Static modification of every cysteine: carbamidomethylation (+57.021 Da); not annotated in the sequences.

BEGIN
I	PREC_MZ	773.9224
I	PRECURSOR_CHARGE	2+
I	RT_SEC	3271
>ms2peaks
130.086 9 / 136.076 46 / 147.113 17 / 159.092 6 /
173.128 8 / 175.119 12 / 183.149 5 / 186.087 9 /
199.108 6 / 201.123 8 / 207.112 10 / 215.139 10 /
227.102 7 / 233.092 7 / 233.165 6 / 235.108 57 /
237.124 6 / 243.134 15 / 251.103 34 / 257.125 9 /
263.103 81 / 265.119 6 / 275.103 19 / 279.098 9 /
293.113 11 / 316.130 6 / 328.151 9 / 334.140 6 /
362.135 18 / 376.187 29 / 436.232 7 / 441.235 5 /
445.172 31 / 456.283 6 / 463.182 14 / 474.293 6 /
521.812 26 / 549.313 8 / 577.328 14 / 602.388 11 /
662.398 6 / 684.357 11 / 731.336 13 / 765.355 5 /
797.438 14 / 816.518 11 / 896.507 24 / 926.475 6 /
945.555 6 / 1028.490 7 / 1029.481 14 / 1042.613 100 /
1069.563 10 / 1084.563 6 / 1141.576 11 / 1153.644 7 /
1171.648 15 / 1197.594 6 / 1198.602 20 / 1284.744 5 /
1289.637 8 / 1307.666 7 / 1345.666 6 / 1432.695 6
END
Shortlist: none found

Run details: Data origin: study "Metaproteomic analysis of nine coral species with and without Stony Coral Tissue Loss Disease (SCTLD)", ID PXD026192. Sample conditions: organism: Meandrina meandrites; material: coral nubbin (tissue with skeleton). Protease for the digest: trypsin. The spectra were recorded on Orbitrap Fusion Lumos.